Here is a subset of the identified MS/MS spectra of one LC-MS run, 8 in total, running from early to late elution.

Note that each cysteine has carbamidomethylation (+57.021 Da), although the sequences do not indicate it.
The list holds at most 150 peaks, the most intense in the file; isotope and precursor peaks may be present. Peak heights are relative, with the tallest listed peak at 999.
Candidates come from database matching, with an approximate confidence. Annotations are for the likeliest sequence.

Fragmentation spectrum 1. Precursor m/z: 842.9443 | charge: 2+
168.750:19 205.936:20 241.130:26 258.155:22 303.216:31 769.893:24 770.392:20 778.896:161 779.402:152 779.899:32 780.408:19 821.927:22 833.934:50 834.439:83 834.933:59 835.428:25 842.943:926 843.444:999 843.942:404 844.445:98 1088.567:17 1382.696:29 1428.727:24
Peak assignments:
* 303.216 = y2+
* 1088.567 = y10+
* 258.155 = b2+
* 1382.696 = b13+
* 769.893 = b14++
* 241.130 = b2-NH3+
* 833.934 = prec-H2O++
* 834.439 = prec-NH3++
* 842.943 = prec++
* 770.392 = b14++ isotope
* 834.933 = prec-NH3++ isotope
* 835.428 = prec-NH3++ 2nd isotope
* 843.444 = prec++ isotope
* 843.942 = prec++ 2nd isotope
* 844.445 = prec++ 3rd isotope
What it could be: {"TRPIESQAPGVMDRK": "probable"}
Mass error: +0.8 ppm | Explained intensity: 86% | Observed mass: 1683.874 Da

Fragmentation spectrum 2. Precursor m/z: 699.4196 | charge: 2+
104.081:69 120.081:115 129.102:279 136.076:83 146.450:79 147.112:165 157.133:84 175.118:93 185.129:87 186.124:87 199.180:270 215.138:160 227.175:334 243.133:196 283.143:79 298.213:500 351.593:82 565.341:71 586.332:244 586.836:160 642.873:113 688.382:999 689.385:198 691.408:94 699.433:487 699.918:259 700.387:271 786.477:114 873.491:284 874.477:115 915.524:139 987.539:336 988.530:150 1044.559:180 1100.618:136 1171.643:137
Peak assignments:
* 175.118 = y1+
* 688.382 = y6+
* 873.491 = y8+
* 987.539 = y9+
* 1100.618 = y10+
* 1171.643 = y11+
* 586.332 = y11++
* 642.873 = y12++
* 227.175 = b2+
* 298.213 = b3+
* 565.341 = b6-NH3+
* 199.180 = a2+
* 157.133 = int. LA-CO
* 185.129 = int. LA
* 186.124 = int. GK
* 586.836 = y11++ isotope
* 689.385 = y6+ isotope
What it could be: {"LLALNGKPIATMR": "confident"}
Mass error: +1.6 ppm | Explained intensity: 57% | Observed mass: 1396.825 Da

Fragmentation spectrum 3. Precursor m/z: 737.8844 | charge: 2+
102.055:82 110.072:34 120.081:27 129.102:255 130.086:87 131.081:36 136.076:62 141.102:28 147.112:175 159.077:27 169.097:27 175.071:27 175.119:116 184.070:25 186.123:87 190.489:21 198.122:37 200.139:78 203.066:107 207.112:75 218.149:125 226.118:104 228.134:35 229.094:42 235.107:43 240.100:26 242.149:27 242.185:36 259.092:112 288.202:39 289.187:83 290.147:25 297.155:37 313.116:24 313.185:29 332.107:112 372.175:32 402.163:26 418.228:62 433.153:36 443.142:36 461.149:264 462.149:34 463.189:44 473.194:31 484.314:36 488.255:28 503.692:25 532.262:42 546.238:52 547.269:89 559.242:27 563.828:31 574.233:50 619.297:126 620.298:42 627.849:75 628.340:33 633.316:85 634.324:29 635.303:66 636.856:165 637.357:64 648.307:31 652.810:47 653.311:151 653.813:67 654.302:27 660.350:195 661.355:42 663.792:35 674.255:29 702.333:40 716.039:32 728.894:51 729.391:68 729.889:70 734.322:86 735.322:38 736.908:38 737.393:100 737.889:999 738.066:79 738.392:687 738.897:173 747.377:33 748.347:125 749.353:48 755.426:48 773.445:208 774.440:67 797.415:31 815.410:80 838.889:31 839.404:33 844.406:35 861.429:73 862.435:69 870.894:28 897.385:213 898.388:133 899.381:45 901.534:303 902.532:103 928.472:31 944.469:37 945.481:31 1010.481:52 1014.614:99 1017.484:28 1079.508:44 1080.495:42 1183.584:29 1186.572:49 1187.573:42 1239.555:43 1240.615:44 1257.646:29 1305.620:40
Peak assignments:
* 147.112 = y1+
* 218.149 = y2+
* 289.187 = y3+
* 418.228 = y4+
* 547.269 = y5+
* 660.350 = y6+
* 773.445 = y7+
* 901.534 = y8+
* 1014.614 = y9+
* 636.856 = y11++
* 203.066 = b2+
* 332.107 = b3+
* 461.149 = b4+
* 574.233 = b5+
* 702.333 = b6+
* 815.410 = b7+
* 1186.572 = b10+
* 129.102 = y1-H2O+
* 130.086 = y1-NH3+
* 200.139 = y2-H2O+
* 755.426 = y7-H2O+
* 563.828 = y10-NH3++
* 627.849 = y11-H2O++
* 628.340 = y11-NH3++
* 443.142 = b4-H2O+
* 175.071 = a2+
* 433.153 = a4+
* 546.238 = a5+
* 242.185 = int. IK
* 259.092 = int. EE
* 372.175 = int. EEI
* 484.314 = int. EIKI
* 102.055 = E immonium
* 462.149 = b4+ isotope
* 637.357 = y11++ isotope
* 661.355 = y6+ isotope
* 902.532 = y8+ isotope
* 1187.573 = b10+ isotope
What it could be: {"SDEEIKILEEAAK": "confident"}
Mass error: -1.4 ppm | Explained intensity: 38% | Observed mass: 1473.754 Da
Likely also present: SFNNIYDMAQNR, charge 2, m/z 736.83; its peaks: y1+ 175.119, b2+ 235.107, b4+ 463.189, y4+ 488.255, y5+ 619.297, y6+ 734.322, y7+ 897.385

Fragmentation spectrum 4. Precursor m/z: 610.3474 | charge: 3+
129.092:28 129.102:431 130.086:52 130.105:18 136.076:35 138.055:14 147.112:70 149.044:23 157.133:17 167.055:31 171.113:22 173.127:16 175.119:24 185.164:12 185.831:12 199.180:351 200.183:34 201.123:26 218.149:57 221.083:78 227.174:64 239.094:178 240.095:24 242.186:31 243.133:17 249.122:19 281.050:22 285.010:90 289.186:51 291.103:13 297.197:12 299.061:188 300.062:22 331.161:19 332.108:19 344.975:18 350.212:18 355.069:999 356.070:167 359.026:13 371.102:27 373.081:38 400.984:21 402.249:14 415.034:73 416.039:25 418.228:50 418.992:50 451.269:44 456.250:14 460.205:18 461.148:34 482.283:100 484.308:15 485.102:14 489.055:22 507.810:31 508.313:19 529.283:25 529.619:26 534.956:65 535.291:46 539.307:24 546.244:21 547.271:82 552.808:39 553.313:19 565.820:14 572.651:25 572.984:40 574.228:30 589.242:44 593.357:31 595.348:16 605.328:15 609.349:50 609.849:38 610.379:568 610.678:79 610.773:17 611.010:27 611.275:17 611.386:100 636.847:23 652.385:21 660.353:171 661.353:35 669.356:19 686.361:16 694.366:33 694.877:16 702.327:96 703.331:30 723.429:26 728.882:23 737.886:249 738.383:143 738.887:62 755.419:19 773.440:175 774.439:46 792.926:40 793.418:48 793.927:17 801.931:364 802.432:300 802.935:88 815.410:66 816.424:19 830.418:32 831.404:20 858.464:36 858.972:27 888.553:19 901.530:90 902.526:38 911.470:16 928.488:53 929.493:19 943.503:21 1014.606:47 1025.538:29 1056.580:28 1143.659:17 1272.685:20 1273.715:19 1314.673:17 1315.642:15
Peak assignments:
* 147.112 = y1+
* 218.149 = y2+
* 289.186 = y3+
* 418.228 = y4+
* 547.271 = y5+
* 660.353 = y6+
* 773.440 = y7+
* 901.530 = y8+
* 451.269 = y8++
* 1014.606 = y9+
* 507.810 = y9++
* 1143.659 = y10+
* 1272.685 = y11+
* 636.847 = y11++
* 694.366 = y12++
* 737.886 = y13++
* 801.931 = y14++
* 534.956 = y14+++
* 858.464 = y15++
* 572.651 = y15+++
* 227.174 = b2+
* 686.361 = b6+
* 815.410 = b7+
* 928.488 = b8+
* 1056.580 = b9+
* 129.102 = y1-H2O+
* 130.086 = y1-NH3+
* 201.123 = y2-NH3+
* 755.419 = y7-H2O+
* 728.882 = y13-H2O++
* 792.926 = y14-H2O++
* 793.418 = y14-NH3++
* 539.307 = b5-H2O+
* 911.470 = b8-NH3+
* 199.180 = a2+
* 242.186 = int. IK
* 243.133 = int. EI
* 331.161 = int. KSD
* 332.108 = int. SDE
* 461.148 = int. SDEE
* 484.308 = int. EIKI
* 130.105 = y1-H2O+ isotope
* 200.183 = a2+ isotope
* 508.313 = y9++ isotope
* 535.291 = y14+++ isotope
* 572.984 = y15+++ isotope
* 661.353 = y6+ isotope
* 738.383 = y13++ isotope
* 738.887 = y13++ 2nd isotope
* 774.439 = y7+ isotope
* 793.927 = y14-NH3++ isotope
* 802.432 = y14++ isotope
* 802.935 = y14++ 2nd isotope
* 858.972 = y15++ isotope
* 902.526 = y8+ isotope
* 929.493 = b8+ isotope
What it could be: {"LIKSDEEIKILEEAAK": "confident"}
Mass error: +0.6 ppm | Explained intensity: 50% | Observed mass: 1828.020 Da

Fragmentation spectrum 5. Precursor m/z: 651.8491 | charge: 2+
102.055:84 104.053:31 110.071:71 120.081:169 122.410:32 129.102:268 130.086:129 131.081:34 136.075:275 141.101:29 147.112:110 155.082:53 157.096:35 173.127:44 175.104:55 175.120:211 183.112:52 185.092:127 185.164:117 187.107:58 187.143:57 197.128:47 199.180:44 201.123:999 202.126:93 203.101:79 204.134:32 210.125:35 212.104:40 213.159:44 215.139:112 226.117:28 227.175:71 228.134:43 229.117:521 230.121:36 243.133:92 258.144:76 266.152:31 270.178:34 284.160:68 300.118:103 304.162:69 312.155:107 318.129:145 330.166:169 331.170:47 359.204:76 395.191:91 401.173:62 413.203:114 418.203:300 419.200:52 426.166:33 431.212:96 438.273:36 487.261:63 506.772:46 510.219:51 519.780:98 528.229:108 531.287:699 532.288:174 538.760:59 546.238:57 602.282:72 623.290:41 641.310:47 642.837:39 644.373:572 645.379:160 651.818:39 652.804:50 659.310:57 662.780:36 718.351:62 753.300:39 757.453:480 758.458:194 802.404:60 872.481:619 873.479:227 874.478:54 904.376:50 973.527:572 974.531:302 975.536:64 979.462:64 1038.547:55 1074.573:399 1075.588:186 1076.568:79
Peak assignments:
* 175.120 = y1+
* 304.162 = y2+
* 418.203 = y3+
* 531.287 = y4+
* 644.373 = y5+
* 757.453 = y6+
* 872.481 = y7+
* 973.527 = y8+
* 1074.573 = y9+
* 229.117 = b2+
* 330.166 = b3+
* 431.212 = b4+
* 546.238 = b5+
* 401.173 = y3-NH3+
* 312.155 = b3-H2O+
* 413.203 = b4-H2O+
* 528.229 = b5-H2O+
* 641.310 = b6-H2O+
* 201.123 = a2+
* 642.837 = prec-H2O++
* 185.092 = int. TT-H2O
* 187.143 = int. LT-CO
* 197.128 = int. LT-H2O
* 199.180 = int. LI-CO
* 203.101 = int. TT
* 215.139 = int. LT
* 227.175 = int. LI
* 228.134 = int. IN
* 300.118 = int. TTD-H2O
* 318.129 = int. TTD
* 102.055 = E immonium
* 202.126 = a2+ isotope
* 230.121 = b2+ isotope
* 331.170 = b3+ isotope
* 532.288 = y4+ isotope
* 645.379 = y5+ isotope
* 758.458 = y6+ isotope
* 873.479 = y7+ isotope
* 874.478 = y7+ 2nd isotope
* 974.531 = y8+ isotope
* 975.536 = y8+ 2nd isotope
What it could be: {"DLTTDLIINER": "confident"}
Mass error: +0.7 ppm | Explained intensity: 71% | Observed mass: 1301.684 Da

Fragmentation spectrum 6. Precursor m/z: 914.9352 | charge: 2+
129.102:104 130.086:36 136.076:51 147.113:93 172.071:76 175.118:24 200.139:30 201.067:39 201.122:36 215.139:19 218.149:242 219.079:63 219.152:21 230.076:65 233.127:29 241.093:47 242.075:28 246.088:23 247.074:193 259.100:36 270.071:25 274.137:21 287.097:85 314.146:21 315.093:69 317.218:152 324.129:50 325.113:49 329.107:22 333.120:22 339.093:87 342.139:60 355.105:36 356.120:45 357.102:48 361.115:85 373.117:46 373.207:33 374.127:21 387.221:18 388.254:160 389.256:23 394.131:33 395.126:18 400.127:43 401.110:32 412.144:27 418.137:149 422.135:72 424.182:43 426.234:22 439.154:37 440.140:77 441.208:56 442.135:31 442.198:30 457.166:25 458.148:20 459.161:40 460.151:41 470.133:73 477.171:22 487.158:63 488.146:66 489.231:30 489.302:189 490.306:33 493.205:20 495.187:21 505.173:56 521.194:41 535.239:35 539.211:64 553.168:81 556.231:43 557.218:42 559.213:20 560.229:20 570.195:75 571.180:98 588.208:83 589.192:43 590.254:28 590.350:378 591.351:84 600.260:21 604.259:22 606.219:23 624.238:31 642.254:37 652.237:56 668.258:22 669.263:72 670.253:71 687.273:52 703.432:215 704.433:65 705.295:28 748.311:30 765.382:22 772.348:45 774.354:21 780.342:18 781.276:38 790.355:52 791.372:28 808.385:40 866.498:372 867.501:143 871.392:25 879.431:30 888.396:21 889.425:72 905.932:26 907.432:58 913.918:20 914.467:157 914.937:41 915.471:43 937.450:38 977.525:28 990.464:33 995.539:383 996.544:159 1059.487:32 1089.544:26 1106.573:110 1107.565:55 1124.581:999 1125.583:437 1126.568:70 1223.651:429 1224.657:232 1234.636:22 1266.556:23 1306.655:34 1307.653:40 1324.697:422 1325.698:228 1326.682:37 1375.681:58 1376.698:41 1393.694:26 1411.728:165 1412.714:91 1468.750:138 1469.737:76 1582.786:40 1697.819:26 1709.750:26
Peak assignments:
* 147.113 = y1+
* 218.149 = y2+
* 317.218 = y3+
* 388.254 = y4+
* 489.302 = y5+
* 590.350 = y6+
* 703.432 = y7+
* 866.498 = y8+
* 995.539 = y9+
* 1124.581 = y10+
* 1223.651 = y11+
* 1324.697 = y12+
* 1411.728 = y13+
* 1468.750 = y14+
* 1582.786 = y15+
* 1697.819 = y16+
* 247.074 = b2+
* 361.115 = b3+
* 418.137 = b4+
* 505.173 = b5+
* 606.219 = b6+
* 129.102 = y1-H2O+
* 130.086 = y1-NH3+
* 200.139 = y2-H2O+
* 201.122 = y2-NH3+
* 977.525 = y9-H2O+
* 1106.573 = y10-H2O+
* 400.127 = b4-H2O+
* 401.110 = b4-NH3+
* 487.158 = b5-H2O+
* 488.146 = b5-NH3+
* 588.208 = b6-H2O+
* 589.192 = b6-NH3+
* 687.273 = b7-H2O+
* 219.079 = a2+
* 333.120 = a3+
* 905.932 = prec-H2O++
* 914.937 = prec++
* 172.071 = int. NG
* 215.139 = int. IT
* 230.076 = int. DN
* 274.137 = int. TTA
* 287.097 = int. DNG
* 373.207 = int. TTAV
* 374.127 = int. DNGS
* 387.221 = int. ITTA
* 535.239 = int. EEYI
* 136.076 = Y immonium
* 219.152 = y2+ isotope
* 389.256 = y4+ isotope
* 490.306 = y5+ isotope
* 591.351 = y6+ isotope
* 704.433 = y7+ isotope
* 867.501 = y8+ isotope
* 996.544 = y9+ isotope
* 1125.583 = y10+ isotope
* 1224.657 = y11+ isotope
* 1325.698 = y12+ isotope
What it could be: {"MDNGSTVEEYITTAVAK": "confident"}
Mass error: -0.1 ppm | Explained intensity: 66% | Observed mass: 1827.856 Da

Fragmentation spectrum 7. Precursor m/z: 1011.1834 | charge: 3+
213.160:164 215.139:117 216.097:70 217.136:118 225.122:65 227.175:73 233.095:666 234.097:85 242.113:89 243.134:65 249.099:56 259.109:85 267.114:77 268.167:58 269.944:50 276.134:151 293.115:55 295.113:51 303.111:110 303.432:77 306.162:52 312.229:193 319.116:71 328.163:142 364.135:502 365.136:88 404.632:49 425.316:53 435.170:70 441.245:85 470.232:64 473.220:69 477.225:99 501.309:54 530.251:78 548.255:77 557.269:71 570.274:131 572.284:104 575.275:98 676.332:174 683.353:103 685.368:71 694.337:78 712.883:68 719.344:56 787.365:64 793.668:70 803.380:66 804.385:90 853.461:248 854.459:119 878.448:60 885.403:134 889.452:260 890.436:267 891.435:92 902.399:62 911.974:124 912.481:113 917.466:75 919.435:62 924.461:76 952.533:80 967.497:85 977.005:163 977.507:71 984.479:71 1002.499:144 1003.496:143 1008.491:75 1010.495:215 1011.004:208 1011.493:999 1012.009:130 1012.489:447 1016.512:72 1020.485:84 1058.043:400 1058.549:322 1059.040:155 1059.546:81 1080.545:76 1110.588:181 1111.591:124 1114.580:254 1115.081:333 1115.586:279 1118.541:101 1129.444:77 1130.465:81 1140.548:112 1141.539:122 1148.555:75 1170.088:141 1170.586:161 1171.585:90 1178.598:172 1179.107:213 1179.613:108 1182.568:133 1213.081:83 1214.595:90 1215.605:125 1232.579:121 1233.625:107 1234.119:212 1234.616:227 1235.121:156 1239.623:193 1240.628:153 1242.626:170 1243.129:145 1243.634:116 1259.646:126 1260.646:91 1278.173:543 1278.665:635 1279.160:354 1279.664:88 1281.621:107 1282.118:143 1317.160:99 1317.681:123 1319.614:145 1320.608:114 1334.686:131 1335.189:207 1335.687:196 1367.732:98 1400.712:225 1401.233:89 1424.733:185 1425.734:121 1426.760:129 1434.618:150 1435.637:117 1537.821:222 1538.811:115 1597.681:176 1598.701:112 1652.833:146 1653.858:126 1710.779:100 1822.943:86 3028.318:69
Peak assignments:
* 306.162 = y2+
* 570.274 = y4+
* 683.353 = y5+
* 853.461 = y7+
* 952.533 = y8+
* 1110.588 = y10+
* 1239.623 = y11+
* 1367.732 = y12+
* 1424.733 = y13+
* 712.883 = y13++
* 1537.821 = y14+
* 1652.833 = y15+
* 1822.943 = y17+
* 911.974 = y17++
* 1058.043 = y19++
* 1114.580 = y20++
* 1178.598 = y21++
* 1242.626 = y22++
* 1278.173 = y23++
* 1334.686 = y24++
* 233.095 = b2+
* 364.135 = b3+
* 477.225 = b4+
* 548.255 = b5+
* 804.385 = b7+
* 917.466 = b8+
* 1118.541 = b21++
* 967.497 = y18-H2O++
* 1170.088 = y21-NH3++
* 1233.625 = y22-H2O++
* 1234.119 = y22-NH3++
* 530.251 = b5-H2O+
* 215.139 = int. IT
* 227.175 = int. LI
* 267.114 = int. YM-CO
* 293.115 = int. YE
* 295.113 = int. YM
* 328.163 = int. AQQ
* 441.245 = int. IAQQ
* 234.097 = b2+ isotope
* 365.136 = b3+ isotope
* 854.459 = y7+ isotope
* 912.481 = y17++ isotope
* 1058.549 = y19++ isotope
* 1111.591 = y10+ isotope
* 1115.081 = y20++ isotope
* 1115.586 = y20++ 2nd isotope
* 1170.586 = y21-NH3++ isotope
* 1179.107 = y21++ isotope
* 1179.613 = y21++ 2nd isotope
* 1234.616 = y22-NH3++ isotope
* 1235.121 = y22-NH3++ 2nd isotope
* 1240.628 = y11+ isotope
* 1243.129 = y22++ isotope
* 1243.634 = y22++ 2nd isotope
* 1278.665 = y23++ isotope
* 1279.160 = y23++ 2nd isotope
* 1279.664 = y23++ 3rd isotope
* 1335.189 = y24++ isotope
* 1335.687 = y24++ 2nd isotope
* 1425.734 = y13+ isotope
What it could be: {"TMMIAQQLYEGIDLGKEGTVGLITYMR": "confident"}
Mass error: +1.8 ppm | Explained intensity: 51% | Observed mass: 3030.528 Da

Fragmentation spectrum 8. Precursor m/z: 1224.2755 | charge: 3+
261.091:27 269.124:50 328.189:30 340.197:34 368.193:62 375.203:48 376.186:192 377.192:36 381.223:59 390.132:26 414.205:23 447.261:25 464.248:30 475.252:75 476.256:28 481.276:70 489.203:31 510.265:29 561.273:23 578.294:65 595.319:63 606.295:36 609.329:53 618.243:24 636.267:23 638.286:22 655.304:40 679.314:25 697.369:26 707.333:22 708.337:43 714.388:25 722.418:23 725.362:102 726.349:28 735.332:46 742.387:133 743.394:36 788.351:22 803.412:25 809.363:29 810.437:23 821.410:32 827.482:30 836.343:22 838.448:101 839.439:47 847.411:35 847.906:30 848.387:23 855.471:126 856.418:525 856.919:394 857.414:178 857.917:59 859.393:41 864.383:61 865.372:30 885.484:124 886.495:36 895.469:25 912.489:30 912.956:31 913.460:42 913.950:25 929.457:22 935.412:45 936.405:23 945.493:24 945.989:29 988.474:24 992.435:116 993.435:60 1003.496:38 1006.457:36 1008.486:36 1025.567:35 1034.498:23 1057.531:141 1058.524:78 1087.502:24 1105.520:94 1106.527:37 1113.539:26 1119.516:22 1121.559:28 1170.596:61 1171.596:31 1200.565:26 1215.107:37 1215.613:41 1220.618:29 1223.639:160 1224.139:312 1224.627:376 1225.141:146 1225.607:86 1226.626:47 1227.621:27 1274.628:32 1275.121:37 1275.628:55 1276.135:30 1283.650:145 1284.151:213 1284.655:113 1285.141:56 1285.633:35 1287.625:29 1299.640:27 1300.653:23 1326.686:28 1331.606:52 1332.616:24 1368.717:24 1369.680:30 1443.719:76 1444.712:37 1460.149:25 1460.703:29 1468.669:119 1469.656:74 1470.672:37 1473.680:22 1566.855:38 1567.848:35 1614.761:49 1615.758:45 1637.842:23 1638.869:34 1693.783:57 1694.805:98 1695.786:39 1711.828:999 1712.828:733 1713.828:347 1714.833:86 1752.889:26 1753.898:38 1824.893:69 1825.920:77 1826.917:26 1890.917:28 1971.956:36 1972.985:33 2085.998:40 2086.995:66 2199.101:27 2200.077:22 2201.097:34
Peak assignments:
* 381.223 = y3+
* 510.265 = y4+
* 609.329 = y5+
* 722.418 = y6+
* 885.484 = y7+
* 1057.531 = y9+
* 1170.596 = y10+
* 1299.640 = y11+
* 1443.719 = y13+
* 1614.761 = y15+
* 1711.828 = y16+
* 856.418 = y16++
* 1824.893 = y17+
* 912.956 = y17++
* 1971.956 = y18+
* 2085.998 = y19+
* 2199.101 = y20+
* 1283.650 = y24++
* 1368.717 = y26++
* 376.186 = b3+
* 475.252 = b4+
* 606.295 = b5+
* 735.332 = b6+
* 864.383 = b7+
* 935.412 = b8+
* 992.435 = b9+
* 1105.520 = b10+
* 1369.680 = y12-NH3+
* 1693.783 = y16-H2O+
* 1694.805 = y16-NH3+
* 847.411 = y16-H2O++
* 1034.498 = y19-H2O++
* 1226.626 = y23-NH3++
* 1274.628 = y24-H2O++
* 1087.502 = b10-H2O+
* 447.261 = a4+
* 261.091 = int. ME
* 269.124 = int. PNG
* 328.189 = int. VEV
* 368.193 = int. PNGV
* 375.203 = int. LNF
* 390.132 = int. MEE
* 481.276 = int. PNGVL
* 489.203 = int. EVME
* 595.319 = int. PNGVLN
* 377.192 = b3+ isotope
* 476.256 = b4+ isotope
* 847.906 = y16-H2O++ isotope
* 856.919 = y16++ isotope
* 857.414 = y16++ 2nd isotope
* 857.917 = y16++ 3rd isotope
* 886.495 = y7+ isotope
* 913.460 = y17++ isotope
* 993.435 = b9+ isotope
* 1106.527 = b10+ isotope
* 1171.596 = y10+ isotope
* 1275.121 = y24-H2O++ isotope
* 1275.628 = y24-H2O++ 2nd isotope
* 1276.135 = y24-H2O++ 3rd isotope
* 1284.151 = y24++ isotope
* 1284.655 = y24++ 2nd isotope
* 1300.653 = y11+ isotope
* 1444.712 = y13+ isotope
* 1615.758 = y15+ isotope
* 1712.828 = y16+ isotope
* 1713.828 = y16+ 2nd isotope
* 1714.833 = y16+ 3rd isotope
* 2086.995 = y19+ isotope
What it could be: {"FVEVMEEAGLPNGVLNFIPGNGSEIGDYLVEHPK": "confident"}
Mass error: +0.6 ppm | Explained intensity: 63% | Observed mass: 3669.805 Da

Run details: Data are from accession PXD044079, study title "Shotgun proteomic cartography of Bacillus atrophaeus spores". The sample was prepared from Bacillus atrophaeus ATCC 9372. The sample: strain: ATCC 9372; material: spores; extract: SDS-PAGE single band, trypsin digest. Proteolysis: trypsin. Instrument = Q Exactive HF.